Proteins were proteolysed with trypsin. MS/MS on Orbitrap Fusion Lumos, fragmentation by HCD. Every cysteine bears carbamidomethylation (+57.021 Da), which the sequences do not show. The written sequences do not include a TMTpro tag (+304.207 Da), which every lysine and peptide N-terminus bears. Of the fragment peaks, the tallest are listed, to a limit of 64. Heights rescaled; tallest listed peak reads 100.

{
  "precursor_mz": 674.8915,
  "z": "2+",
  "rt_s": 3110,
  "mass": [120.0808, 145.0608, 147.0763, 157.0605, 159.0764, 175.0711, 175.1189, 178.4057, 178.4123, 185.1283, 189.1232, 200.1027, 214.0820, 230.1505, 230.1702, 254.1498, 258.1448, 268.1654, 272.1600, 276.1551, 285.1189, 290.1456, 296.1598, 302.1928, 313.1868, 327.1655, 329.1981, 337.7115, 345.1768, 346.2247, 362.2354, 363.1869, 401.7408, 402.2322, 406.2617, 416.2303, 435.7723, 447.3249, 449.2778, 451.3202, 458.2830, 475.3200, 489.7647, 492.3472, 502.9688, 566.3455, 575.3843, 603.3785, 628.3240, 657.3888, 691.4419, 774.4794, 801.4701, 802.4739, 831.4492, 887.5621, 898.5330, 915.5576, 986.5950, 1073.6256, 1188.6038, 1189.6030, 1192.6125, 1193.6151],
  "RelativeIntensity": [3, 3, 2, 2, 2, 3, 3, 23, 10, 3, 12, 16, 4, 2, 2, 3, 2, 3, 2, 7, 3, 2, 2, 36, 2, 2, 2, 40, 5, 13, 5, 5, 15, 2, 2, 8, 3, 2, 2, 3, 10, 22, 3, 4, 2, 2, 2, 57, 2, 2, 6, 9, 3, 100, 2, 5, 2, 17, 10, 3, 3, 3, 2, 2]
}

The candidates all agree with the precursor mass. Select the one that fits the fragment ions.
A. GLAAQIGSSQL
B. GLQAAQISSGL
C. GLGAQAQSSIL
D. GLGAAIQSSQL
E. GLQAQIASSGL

E, peptide GLQAQIASSGL. Ion matches (b and y): 3 for A, 8 for B, 4 for C, 4 for D and 10 for E.

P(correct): 0.99
Peak assignments:
internal-SG 145.0608
internal-SS-CO 147.0763
internal-SS-H2O 157.0605
internal-AS 159.0764
internal-SS 175.0711
internal-IA 185.1283
y2 189.1232
internal-QA 200.1027
internal-IAS-H2O 254.1498
y3-H2O 258.1448
internal-IAS 272.1600
y3 276.1551
internal-LQA 313.1868
y4-H2O 345.1768
b1 362.2354
y4 363.1869
a2 447.3249
b2 475.3200
a3 575.3843
b3 603.3785
b4-NH3 657.3888
a5 774.4794
b5 802.4739
a6 887.5621
b6-NH3 898.5330
b6 915.5576
b7 986.5950
b8 1073.6256